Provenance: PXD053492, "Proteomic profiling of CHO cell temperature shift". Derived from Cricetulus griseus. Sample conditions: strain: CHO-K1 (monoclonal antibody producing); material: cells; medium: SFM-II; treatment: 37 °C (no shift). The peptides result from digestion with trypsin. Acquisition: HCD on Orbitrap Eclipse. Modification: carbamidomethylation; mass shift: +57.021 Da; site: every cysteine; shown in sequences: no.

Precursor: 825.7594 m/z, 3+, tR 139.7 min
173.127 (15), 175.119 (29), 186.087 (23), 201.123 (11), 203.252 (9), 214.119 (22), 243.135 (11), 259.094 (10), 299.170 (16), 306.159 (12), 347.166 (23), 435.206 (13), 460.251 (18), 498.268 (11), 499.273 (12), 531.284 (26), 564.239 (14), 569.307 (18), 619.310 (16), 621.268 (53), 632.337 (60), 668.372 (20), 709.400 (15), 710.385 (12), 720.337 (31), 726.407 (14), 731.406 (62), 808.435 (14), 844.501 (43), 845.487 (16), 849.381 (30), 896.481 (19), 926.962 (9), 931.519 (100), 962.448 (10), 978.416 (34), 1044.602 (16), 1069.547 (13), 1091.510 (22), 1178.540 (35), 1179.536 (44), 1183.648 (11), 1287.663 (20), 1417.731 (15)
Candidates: {"NALQAAVDLYEENLSLVTALGDR": "99%"}
Calculated mass: 2474.2653 Da
Explained intensity: 47%
Bonds covered: 14 of 22
Residues whose order the peaks leave open: N1-A2, Q4-A5, D8-L9, Y10-N13, S15-L16, G21-D22
Annotation: y1 175.119 | y3 347.166 | y4 460.251 | y5 531.284 | y6 632.337 | y7 731.406 | y9 931.519 | y10 1044.602 | b2 186.087 | b3 299.170 | b5 498.268 | b6 569.307 | b7 668.372 | b9 896.481 | internal LS-CO 173.127 | internal LS 201.123 | internal EE 259.094
Looks chimeric with: VNINTALVEDIISLEEVGEEMR, charge 3, m/z 825.08; its peaks: b2 214.119 | y2 306.159 | y5 621.268 | y6 720.337 | y7 849.381 | y8 978.416 | b10 1069.547 | y9 1091.510 | y10 1178.540